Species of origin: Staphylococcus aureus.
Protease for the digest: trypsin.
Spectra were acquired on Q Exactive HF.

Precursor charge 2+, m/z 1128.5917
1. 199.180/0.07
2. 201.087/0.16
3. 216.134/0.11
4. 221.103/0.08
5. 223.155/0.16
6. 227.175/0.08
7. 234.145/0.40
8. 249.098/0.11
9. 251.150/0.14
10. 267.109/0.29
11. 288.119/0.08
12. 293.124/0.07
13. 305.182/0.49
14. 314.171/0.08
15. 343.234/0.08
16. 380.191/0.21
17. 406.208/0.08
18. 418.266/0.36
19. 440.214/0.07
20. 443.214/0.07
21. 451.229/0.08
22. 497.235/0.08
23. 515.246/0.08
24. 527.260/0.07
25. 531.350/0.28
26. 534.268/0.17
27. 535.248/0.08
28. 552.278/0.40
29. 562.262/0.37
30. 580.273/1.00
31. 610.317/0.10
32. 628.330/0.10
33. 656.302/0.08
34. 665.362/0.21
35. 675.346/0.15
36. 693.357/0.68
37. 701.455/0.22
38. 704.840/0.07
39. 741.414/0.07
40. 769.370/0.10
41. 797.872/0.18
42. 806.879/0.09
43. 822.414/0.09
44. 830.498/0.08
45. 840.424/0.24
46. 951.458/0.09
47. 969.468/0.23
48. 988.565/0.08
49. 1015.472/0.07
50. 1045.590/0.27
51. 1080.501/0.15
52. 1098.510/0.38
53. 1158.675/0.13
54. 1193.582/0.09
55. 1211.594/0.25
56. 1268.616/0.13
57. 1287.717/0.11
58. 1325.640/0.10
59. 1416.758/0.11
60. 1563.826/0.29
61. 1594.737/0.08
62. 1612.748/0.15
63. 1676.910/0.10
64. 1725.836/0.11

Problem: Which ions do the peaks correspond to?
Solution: 234.145 [y2 +SK]; 305.182 [y3 +A]; 418.266 [y4 +I]; 531.350 [y5 +L]; 701.455 [y7 +GL]; 830.498 [y8 +E]; 988.565 [y10 +GT]; 1045.590 [y11 +G]; 1158.675 [y12 +L]; 1287.717 [y13 +E]; 1416.758 [y14 +E]; 1563.826 [y15 +F]; 1676.910 [y16 +I]; 201.087 [b2 +EA]; 314.171 [b3 +I]; 443.214 [b4 +E]; 580.273 [b5 +H]; 693.357 [b6 +I]; 840.424 [b7 +F]; 969.468 [b8 +E]; 1098.510 [b9 +E]; 1211.594 [b10 +L]; 1268.616 [b11 +G]; 1325.640 [b12 +G]; 1612.748 [b15 +TEG]; 806.879 [b15^2]; 1725.836 [b16 +L]; 216.134 [y2-H2O]; 562.262 [b5-H2O]; 675.346 [b6-H2O]; 822.414 [b7-H2O]; 951.458 [b8-H2O]; 1080.501 [b9-H2O]; 1193.582 [b10-H2O]; 704.840 [b13-H2O^2]; 1594.737 [b15-H2O]; 797.872 [b15-H2O^2]; 552.278 [a5]; 665.362 [a6]; 199.180 [int LL-CO]; 223.155 [int HI-CO]; 227.175 [int LL]; 249.098 [int EH-H2O]; 251.150 [int HI]; 267.109 [int EH]; 288.119 [int GTE]; 380.191 [int IEH]; 451.229 [int AIEH]; 527.260 [int EHIF]

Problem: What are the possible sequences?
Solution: EAIEHIFEELGGTEGLLIASK [0.99]